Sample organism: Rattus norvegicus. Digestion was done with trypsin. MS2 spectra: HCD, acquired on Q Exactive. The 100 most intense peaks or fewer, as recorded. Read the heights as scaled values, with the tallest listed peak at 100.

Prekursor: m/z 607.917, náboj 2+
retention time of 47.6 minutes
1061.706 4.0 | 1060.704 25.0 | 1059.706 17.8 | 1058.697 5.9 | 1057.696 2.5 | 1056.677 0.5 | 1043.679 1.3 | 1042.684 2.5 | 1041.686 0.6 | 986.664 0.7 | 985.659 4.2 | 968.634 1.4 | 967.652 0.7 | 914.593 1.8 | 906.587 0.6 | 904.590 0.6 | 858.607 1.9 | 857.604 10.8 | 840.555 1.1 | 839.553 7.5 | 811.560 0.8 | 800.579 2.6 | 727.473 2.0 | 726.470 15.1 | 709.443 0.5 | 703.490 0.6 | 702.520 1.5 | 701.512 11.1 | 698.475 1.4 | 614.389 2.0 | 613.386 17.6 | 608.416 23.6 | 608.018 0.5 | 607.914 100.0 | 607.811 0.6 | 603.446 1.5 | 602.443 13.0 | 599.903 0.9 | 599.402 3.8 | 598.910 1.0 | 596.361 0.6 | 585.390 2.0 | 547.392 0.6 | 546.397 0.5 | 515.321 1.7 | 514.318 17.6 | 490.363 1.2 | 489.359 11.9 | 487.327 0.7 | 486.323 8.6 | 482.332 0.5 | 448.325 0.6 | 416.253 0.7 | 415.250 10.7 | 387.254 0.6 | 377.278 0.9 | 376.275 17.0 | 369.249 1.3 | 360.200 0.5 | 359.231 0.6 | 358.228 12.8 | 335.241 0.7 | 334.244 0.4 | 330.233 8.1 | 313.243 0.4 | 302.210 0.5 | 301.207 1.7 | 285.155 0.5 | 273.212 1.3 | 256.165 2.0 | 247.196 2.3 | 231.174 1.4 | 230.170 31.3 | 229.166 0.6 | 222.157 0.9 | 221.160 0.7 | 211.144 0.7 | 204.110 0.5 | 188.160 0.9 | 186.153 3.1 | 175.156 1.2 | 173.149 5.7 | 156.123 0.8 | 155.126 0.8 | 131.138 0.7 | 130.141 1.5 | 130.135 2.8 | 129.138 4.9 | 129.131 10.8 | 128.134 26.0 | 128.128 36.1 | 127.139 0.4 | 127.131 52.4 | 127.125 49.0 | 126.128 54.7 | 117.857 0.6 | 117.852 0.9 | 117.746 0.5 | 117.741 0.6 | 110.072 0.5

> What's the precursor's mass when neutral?
1213.819 Da. Working: subtract the proton mass 1.00728 from the m/z, then multiply by 2.

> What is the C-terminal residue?
Lysine [K].

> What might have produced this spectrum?
(+229.16)-QGVVLLK(+229.16) (near certain, 99%)

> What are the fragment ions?
126.128: reporter ion
127.125: reporter ion
127.131: reporter ion
127.139: reporter ion
128.128: reporter ion
128.134: reporter ion
129.131: reporter ion
129.138: reporter ion
130.135: reporter ion
130.141: reporter ion
131.138: reporter ion
230.170: whole tag
231.174: whole tag isotope
256.165: int(GVV)
330.233: a1
358.228: b1
359.231: b1 isotope
369.249: int(GVVL)
376.275: y1
377.278: y1 isotope
387.254: a2
415.250: b2
416.253: b2 isotope
486.323: a3
487.327: a3 isotope
489.359: y2
490.363: y2 isotope
514.318: b3
515.321: b3 isotope
585.390: a4
596.361: b4-NH3
598.910: parent-H2O 2+
599.402: parent-NH3 2+
599.903: parent-NH3 2+ isotope
602.443: y3
603.446: y3 isotope
607.914: parent 2+
608.416: parent 2+ isotope
613.386: b4
614.389: b4 isotope
698.475: a5
701.512: y4
702.520: y4 isotope
709.443: b5-NH3
726.470: b5
727.473: b5 isotope
800.579: y5
811.560: a6
839.553: b6
840.555: b6 isotope
857.604: y6
858.607: y6 isotope

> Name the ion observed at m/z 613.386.
The ion b4 gives the peak at m/z 613.386; it corresponds to the first 4 residues (QGVV), charge 1+.

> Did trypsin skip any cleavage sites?
None present.

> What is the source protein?
Caspase-1 (Casp1, P43527), residues 289 to 295.

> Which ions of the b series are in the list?
b1, b2, b3, b4, b5 and b6.